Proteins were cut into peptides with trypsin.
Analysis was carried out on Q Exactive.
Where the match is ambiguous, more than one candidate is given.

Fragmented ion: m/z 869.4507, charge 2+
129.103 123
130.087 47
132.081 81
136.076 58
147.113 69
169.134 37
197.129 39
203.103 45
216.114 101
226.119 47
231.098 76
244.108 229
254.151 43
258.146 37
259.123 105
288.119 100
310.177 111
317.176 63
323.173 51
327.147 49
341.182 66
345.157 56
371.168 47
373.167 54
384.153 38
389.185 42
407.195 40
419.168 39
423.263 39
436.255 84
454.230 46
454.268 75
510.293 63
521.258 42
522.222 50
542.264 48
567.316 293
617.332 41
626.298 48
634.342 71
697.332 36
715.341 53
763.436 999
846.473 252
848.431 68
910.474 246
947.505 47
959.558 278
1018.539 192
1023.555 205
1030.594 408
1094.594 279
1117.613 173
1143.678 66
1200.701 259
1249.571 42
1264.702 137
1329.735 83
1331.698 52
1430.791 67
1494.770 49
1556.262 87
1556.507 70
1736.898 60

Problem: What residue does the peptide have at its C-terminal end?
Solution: Lysine (K).

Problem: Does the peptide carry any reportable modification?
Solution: Yes, the peptide has oxidation on M9.

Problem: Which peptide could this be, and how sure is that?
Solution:
  GWTEGLALM[+15.9949]PVGSIYK	99%

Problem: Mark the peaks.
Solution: 763.436 -> y7, 1030.594 -> y10-CH4SO, 567.316 -> y5, 1094.594 -> y10, 959.558 -> y9-CH4SO, 1200.701 -> y12-CH4SO, 846.473 -> y8-CH4SO, 910.474 -> y8, 244.108 -> b2, 1023.555 -> y9, 1264.702 -> y12, 129.103 -> y1-H2O, 310.177 -> y2, 216.114 -> a2, 288.119 -> TEG internal, 231.098 -> TE internal, 454.268 -> PVGSI internal, 147.113 -> y1, 1430.791 -> y14-CH4SO, 341.182 -> PVGS internal, 1143.678 -> y11-CH4SO, 510.293 -> y4, 136.076 -> imm(Y), 345.157 -> b3, 715.341 -> b7, 327.147 -> b3-H2O, 626.298 -> b6-H2O, 130.087 -> y1-NH3, 203.103 -> TE-CO internal, 254.151 -> PVG internal, 617.332 -> PVGSIY internal, 423.263 -> y3, 197.129 -> PV internal, 258.146 -> GSI internal, 169.134 -> PV-CO internal, 697.332 -> b7-H2O

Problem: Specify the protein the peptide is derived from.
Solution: Peptidyl-prolyl cis-trans isomerase (fkpA, A0A0B7GQY3, Treponema phagedenis), residues 199 to 214; the same sequence is also encoded elsewhere (other genes: 1).